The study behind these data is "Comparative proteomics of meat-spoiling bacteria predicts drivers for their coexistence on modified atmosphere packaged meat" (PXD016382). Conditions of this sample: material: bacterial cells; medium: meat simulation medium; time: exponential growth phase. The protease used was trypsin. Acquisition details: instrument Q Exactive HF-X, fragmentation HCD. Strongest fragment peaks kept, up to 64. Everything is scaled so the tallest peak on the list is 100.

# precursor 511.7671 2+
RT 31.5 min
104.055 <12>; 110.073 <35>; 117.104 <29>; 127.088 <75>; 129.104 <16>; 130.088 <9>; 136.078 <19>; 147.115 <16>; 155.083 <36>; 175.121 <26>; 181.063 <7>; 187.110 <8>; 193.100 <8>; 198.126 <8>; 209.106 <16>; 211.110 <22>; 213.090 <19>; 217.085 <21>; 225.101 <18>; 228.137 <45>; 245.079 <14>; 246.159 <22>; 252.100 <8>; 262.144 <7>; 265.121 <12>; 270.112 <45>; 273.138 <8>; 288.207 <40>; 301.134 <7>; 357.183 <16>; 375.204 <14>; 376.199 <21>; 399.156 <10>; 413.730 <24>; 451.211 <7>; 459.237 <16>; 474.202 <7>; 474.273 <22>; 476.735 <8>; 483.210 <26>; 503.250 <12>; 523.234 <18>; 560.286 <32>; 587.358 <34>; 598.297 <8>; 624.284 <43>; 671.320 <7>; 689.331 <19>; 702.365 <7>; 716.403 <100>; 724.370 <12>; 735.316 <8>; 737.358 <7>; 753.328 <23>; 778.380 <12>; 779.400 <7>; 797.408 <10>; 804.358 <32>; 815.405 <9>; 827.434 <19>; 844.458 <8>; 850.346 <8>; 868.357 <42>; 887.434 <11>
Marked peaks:
147.12,y1
737.36,y6
187.11,b2
129.10,y1-H2O
130.09,y1-NH3
503.25,parent-NH3 2+
104.06,immonium M
Sequence: VSVLQSDM(ox)K
Reliability: low, 40%
Competing matches: anything else, low, 60%